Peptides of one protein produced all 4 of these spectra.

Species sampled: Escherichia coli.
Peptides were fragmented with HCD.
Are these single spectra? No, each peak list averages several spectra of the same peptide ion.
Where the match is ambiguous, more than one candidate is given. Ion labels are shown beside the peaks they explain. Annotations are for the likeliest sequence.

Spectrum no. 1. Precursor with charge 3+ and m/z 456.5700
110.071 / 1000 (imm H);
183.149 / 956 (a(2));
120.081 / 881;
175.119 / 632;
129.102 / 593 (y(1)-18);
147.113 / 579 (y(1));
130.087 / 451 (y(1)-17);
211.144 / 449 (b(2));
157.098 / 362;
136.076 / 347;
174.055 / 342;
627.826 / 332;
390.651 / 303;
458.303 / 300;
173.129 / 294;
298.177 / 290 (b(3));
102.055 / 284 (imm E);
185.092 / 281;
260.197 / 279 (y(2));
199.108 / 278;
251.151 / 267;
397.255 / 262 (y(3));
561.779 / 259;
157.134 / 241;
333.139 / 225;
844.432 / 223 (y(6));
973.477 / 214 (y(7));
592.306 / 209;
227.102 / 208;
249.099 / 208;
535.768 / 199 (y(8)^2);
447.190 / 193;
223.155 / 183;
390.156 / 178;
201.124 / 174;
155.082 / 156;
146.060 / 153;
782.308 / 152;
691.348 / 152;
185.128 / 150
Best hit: PLSPETW[Dioxidation]QHLK (confidence 0.99)

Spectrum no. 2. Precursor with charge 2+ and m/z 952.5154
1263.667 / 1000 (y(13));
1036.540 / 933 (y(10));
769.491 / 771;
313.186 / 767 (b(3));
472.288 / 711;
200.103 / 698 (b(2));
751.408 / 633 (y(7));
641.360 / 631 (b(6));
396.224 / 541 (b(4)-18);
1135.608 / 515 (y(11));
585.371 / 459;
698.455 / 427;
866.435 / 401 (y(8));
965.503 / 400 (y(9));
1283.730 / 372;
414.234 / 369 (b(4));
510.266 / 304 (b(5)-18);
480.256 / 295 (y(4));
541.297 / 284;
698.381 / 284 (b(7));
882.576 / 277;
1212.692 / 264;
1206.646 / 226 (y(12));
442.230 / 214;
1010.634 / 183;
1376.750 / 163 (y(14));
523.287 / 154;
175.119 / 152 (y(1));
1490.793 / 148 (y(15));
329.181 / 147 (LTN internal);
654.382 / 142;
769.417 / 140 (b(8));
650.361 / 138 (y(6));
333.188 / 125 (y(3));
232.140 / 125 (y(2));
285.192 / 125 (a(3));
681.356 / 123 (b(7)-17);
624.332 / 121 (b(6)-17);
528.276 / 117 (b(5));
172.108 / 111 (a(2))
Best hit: [Carbamyl]-GVLTNLGAVAVDTGIFTGR (confidence 0.99)

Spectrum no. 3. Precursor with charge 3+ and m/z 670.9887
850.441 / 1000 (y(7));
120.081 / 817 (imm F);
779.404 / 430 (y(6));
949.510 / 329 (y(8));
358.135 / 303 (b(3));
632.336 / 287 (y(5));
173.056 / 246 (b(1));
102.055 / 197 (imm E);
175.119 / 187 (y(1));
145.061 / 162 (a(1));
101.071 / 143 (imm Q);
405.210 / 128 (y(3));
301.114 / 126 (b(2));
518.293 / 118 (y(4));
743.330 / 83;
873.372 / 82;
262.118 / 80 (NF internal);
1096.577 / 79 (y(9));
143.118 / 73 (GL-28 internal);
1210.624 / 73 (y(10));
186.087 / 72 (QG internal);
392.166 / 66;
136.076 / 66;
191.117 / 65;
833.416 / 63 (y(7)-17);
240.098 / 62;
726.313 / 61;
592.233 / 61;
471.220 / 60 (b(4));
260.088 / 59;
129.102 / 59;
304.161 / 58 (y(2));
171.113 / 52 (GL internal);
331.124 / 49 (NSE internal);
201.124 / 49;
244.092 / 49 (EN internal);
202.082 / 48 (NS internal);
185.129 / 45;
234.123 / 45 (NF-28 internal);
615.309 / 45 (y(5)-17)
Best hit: [Carbamyl]-EQGLNSENFVAFNLTER (confidence 0.99)

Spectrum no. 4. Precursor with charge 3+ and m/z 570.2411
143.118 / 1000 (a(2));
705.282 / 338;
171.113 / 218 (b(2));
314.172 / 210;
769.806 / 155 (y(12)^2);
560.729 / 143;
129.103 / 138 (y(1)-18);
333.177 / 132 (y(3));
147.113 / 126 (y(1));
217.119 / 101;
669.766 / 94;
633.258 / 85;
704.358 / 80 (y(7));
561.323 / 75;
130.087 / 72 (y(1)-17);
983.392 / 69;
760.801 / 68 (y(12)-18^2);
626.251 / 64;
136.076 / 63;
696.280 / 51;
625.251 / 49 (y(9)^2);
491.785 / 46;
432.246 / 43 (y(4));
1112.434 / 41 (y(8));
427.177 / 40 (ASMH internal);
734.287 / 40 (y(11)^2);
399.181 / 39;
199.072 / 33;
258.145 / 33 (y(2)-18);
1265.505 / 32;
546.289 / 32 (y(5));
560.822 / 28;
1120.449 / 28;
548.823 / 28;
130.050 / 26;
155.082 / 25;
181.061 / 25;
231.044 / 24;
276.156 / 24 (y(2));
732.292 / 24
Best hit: GIASMHC[Glutathione]SANVGEK (confidence 0.99)

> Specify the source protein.
Phosphoenolpyruvate carboxykinase (ATP) (pckA, P22259).

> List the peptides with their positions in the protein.
GVLTNLGAVAVDTGIFTGR (47-65), PLSPETWQHLK (96-106), EQGLNSENFVAFNLTER (182-198), GIASMHCSANVGEK (227-240).

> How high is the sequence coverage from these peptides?
11%, that is 61 of 540 residues.